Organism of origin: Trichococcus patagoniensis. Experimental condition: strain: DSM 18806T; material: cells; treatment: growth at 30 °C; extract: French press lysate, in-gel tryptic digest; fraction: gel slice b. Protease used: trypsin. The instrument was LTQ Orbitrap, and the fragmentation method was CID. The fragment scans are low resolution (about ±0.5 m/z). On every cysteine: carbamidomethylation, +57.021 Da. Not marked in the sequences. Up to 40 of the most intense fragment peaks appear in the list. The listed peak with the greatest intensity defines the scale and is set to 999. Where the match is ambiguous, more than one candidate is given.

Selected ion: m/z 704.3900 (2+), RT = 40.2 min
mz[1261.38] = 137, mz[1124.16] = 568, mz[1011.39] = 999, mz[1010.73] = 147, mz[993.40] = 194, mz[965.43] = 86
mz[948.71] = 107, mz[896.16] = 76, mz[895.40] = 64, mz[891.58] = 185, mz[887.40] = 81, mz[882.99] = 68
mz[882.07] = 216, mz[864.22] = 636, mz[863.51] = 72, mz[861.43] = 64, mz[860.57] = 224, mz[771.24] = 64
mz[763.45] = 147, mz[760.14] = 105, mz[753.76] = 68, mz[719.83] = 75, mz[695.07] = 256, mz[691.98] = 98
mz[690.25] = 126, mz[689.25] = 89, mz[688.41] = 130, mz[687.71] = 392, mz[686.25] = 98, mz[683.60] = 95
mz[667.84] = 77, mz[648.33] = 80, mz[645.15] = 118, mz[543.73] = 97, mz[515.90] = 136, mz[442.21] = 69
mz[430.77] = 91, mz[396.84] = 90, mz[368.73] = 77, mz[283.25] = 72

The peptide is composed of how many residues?
13 residues in total.

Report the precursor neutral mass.
Result 1406.765 Da; calc: (m/z − 1.00728) × 2.

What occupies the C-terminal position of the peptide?
Lysine (K)

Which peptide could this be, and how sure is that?
LGIIFTDTDTALK
Probability: 99%

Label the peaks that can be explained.
396.84 [b4], 645.15 [b6], 648.33 [y6 or y12++], 695.07 [parent-H2O++], 760.14 [b7], 864.22 [y8], 1011.39 [y9], 1124.16 [y10], 1261.38 [b12]

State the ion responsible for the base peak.
m/z 1011.39 = y9; the last 9 residues (FTDTDTALK), charge 1+.

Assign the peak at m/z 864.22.
m/z 864.22 is assigned as y8, that is, the last 8 residues (TDTDTALK), charge 1+.

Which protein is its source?
Iron-regulated ABC transporter membrane component SufB (C8U37_11210, A0A2T5IIW4), residues 138 to 150.